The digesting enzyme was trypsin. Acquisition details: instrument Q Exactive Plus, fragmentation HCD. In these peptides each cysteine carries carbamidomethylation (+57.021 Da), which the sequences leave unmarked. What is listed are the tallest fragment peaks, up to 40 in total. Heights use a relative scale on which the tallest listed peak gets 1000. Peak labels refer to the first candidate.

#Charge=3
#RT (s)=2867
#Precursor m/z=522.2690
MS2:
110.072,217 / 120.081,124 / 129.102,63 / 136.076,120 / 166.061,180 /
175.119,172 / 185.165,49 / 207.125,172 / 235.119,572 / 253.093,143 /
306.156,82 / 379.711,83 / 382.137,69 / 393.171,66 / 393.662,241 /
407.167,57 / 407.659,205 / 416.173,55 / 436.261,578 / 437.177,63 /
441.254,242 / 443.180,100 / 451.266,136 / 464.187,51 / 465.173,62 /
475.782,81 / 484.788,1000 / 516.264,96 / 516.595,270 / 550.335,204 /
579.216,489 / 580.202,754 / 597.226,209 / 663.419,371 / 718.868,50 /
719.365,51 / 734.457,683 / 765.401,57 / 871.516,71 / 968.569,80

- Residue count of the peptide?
  The peptide has 13 residues.

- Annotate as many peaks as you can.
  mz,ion
484.788,y8 2+
580.202,b5-NH3
734.457,y6
436.261,y7 2+
235.119,int. PH
579.216,b5-H2O
663.419,y5
516.595,parent-NH3 3+
110.072,H immonium
597.226,b5
407.659,b7-NH3 2+
550.335,y4
175.119,y1
207.125,int. PH-CO
253.093,int. HD
451.266,y3
136.076,Y immonium
443.180,b8-NH3 2+
516.264,parent-H2O 3+
306.156,int. PHA
968.569,y8
871.516,y7
382.137,int. EHD
465.173,b4-NH3
407.167,b7-H2O 2+
416.173,b7 2+
719.365,y12 2+ iso1
464.187,b4-H2O
718.868,y12 2+

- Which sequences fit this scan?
  QSEHDPHALVYIR
Reliability: 99%
Close rivals: none

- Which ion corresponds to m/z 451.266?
  The ion y3 gives the peak at m/z 451.266; it corresponds to the last 3 residues (YIR), charge 1+.

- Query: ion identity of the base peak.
  m/z: 484.788 | Ion: y8 2+ | Description: the last 8 residues (PHALVYIR), charge 2+